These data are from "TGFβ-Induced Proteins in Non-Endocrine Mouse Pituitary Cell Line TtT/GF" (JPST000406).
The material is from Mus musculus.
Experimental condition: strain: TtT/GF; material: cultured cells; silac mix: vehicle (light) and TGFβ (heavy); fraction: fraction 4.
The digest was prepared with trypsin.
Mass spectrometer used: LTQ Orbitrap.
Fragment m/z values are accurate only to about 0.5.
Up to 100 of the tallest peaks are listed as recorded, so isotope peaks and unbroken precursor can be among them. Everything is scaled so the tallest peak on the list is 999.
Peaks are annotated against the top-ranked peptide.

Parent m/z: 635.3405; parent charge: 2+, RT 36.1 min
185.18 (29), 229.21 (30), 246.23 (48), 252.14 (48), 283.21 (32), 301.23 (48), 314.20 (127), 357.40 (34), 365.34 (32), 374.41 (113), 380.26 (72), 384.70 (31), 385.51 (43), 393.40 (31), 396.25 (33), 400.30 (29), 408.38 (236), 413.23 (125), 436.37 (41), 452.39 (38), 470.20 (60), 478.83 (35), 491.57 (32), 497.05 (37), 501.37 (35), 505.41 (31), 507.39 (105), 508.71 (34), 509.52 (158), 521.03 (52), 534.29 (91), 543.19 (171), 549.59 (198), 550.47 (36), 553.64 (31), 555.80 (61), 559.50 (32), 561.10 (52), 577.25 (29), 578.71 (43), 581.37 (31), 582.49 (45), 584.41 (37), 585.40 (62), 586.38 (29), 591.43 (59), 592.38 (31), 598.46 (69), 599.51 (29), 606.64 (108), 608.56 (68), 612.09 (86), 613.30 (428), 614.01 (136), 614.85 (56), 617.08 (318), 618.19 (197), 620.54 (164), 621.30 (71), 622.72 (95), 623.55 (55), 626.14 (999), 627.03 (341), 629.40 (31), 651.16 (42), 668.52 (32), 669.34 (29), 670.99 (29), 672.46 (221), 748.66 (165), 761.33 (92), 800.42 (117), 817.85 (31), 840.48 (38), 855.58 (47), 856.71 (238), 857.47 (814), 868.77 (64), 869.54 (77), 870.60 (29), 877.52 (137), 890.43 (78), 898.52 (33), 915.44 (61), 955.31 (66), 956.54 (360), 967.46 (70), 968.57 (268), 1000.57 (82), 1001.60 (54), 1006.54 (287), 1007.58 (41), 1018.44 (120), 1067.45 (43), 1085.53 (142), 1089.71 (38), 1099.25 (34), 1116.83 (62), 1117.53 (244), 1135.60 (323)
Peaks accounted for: 252.14 -> y2 +VK[+6.0201], 380.26 -> y3 +Q, 509.52 -> y4 +E, 672.46 -> y5 +Y, 800.42 -> y6 +Q, 857.47 -> y7 +G, 956.54 -> y8 +V, 1085.53 -> y9 +E, 185.18 -> b2 +LA, 314.20 -> b3 +E, 413.23 -> b4 +V, 470.20 -> b5 +G, 598.46 -> b6 +Q, 761.33 -> b7 +Y, 890.43 -> b8 +E, 1018.44 -> b9 +Q, 1117.53 -> b10 +V, 840.48 -> y7-NH3, 534.29 -> y9-H2O++, 581.37 -> b6-NH3, 1000.57 -> b9-H2O, 626.14 -> precursor-H2O++, 599.51 -> b6 isotope
Assignment: LAEVGQYEQVK[+6.0201] (99%)
PTMs: a heavy SILAC label on K11
Formula: C50[13C]6H90N14O19
Monoisotopic mass: 1268.6708 Da
Precursor mass error: -3.4 ppm
Explained intensity: 39%
Bonds covered: 9 of 10
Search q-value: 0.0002
Stretches of unproven order: L1-A2